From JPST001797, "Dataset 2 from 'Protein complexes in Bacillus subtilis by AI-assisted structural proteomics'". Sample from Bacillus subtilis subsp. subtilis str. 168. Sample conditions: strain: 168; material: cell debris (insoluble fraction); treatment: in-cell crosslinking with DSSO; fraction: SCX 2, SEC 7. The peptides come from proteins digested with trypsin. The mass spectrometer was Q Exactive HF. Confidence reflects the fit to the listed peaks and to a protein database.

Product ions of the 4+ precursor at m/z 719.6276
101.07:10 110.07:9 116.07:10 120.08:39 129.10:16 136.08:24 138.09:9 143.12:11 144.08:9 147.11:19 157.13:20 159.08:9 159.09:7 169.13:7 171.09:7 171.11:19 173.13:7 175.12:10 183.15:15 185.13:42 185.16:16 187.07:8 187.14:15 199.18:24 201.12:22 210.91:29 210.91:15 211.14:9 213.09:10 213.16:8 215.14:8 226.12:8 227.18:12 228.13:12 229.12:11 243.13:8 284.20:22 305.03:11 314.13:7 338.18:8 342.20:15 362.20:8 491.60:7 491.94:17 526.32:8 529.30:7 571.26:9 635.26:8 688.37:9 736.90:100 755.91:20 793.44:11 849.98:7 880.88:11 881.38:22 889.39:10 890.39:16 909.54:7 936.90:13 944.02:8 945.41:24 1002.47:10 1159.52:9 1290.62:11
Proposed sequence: LLDGNYPDTTSLIPQDSKTEIIVNTK (strong)
Mass error: -1.7 ppm; Explained intensity: 34%; Backbone bonds with an ion: 9 of 25; Protein's organism: Bacillus subtilis
Fragment annotation:
  147.11 y1
  362.20 y3
  688.37 y12++
  736.90 y13++
  491.60 y13+++
  793.44 y14++
  529.30 y14+++
  849.98 y15++
  944.02 y17++
  227.18 b2
  342.20 b3
  1290.62 b12
  129.10 y1-H2O
  116.07 y2-NH3++
  1159.52 b11-H2O
  199.18 a2
  314.13 int PDT
  101.07 Q immonium
  136.08 Y immonium